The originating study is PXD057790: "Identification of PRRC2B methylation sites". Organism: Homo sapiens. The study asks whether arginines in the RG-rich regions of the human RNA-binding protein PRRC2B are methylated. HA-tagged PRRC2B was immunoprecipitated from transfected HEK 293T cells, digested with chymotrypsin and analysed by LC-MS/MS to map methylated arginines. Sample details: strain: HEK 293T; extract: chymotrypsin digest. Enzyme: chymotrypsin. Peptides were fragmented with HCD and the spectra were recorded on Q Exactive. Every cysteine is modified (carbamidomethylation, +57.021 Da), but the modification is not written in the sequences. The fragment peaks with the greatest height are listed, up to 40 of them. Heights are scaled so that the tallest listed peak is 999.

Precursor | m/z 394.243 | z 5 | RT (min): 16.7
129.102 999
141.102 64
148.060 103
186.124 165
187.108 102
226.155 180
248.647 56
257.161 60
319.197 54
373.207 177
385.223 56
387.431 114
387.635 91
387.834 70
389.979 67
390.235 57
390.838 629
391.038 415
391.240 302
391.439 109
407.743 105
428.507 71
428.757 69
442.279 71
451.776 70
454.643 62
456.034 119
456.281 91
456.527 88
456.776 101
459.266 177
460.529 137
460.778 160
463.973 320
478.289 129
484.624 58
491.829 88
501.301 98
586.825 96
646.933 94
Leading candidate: KKVRGTAKANVGAGKKPKE
P(correct): 0.85
Alternatives: none close
Modified residues: none
Elemental formula: C85H155N29O24
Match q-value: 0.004
From protein: Small ribosomal subunit protein eS24 (RPS24, P62847)
Location: 115-133
Species: Homo sapiens
Peptide ends: one end was not made by the enzyme
Stretches of unproven order: V3-V11, G12-K15, P17-K18
Peaks accounted for:
ion	m/z
b(2)^2	129.102
y(1)	148.060
y(3)^2	187.108
internal AGK	257.161
y(3)	373.207
prec-NH3^5	390.838
prec-NH3^5 iso1	391.038
prec-NH3^5 iso2	391.240
prec-NH3^5 iso3	391.439
y(8)^2	407.743
y(4)	501.301